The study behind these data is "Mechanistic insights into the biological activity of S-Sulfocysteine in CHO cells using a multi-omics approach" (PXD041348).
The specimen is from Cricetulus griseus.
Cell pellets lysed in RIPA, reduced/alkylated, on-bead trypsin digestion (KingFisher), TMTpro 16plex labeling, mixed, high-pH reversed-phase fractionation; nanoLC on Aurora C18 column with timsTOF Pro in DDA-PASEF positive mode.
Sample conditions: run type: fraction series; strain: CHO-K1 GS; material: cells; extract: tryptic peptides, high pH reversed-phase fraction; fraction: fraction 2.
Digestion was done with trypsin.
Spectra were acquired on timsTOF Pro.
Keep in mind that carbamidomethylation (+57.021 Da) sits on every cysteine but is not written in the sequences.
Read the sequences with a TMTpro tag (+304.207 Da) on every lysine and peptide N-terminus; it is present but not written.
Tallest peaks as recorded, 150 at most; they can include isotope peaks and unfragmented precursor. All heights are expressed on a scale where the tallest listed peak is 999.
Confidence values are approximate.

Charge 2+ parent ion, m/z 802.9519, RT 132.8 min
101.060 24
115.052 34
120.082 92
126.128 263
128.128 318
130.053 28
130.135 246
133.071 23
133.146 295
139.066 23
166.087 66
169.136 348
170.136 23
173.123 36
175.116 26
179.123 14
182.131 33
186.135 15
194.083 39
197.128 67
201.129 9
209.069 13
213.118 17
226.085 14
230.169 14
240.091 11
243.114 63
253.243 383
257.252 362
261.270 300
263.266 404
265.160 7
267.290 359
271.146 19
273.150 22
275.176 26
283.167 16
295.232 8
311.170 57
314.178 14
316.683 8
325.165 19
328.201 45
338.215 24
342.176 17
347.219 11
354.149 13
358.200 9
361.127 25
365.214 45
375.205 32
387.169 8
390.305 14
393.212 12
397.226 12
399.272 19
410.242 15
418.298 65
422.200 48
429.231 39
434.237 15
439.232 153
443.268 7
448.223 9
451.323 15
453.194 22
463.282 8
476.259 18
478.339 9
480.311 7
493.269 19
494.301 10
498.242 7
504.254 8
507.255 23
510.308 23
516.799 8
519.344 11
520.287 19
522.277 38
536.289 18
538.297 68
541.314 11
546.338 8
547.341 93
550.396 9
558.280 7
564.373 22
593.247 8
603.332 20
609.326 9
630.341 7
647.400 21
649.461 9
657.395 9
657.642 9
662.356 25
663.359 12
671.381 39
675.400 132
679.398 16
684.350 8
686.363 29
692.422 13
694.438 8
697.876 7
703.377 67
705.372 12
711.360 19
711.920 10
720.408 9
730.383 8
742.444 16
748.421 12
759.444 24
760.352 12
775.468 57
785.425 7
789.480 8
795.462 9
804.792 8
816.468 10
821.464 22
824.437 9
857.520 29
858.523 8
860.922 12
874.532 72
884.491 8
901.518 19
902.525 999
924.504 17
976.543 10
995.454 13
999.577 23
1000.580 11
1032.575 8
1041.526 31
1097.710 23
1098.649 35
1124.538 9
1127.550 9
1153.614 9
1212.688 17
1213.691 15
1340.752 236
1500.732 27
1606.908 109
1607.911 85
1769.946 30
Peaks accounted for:
120.08 → Imm-F
126.13 → tag reporter
128.13 → tag reporter
130.14 → tag reporter
133.15 → tag reporter
166.09 → y(1)
311.17 → int(PVN)
342.18 → int(VNQ)
375.21 → y(3)-H2O
390.31 → a(1)
393.21 → y(3)
410.24 → int(VPVN)
418.30 → b(1)
439.23 → int(PVNQ)
507.26 → y(4)
519.34 → a(2)
538.30 → int(PVNQV)
547.34 → b(2)
647.40 → a(3)
657.40 → b(3)-H2O
675.40 → b(3)
703.38 → y(6)
785.43 → y(7)-NH3
874.53 → a(5)
902.53 → b(5)
999.58 → b(6)
1000.58 → b(6) 13C
1041.53 → y(9)-NH3
1098.65 → b(7)
1212.69 → b(8)
1213.69 → b(8) 13C
1340.75 → b(9)
Possible sequences:
- LEQQVPVNQVF (high, 99%)
Chemical formula: C67[13C]7H118N16[15N]2O21 | Intensity explained: 45% | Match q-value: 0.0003 | Organism: Cricetulus griseus | Precursor neutral mass: 1603.889 Da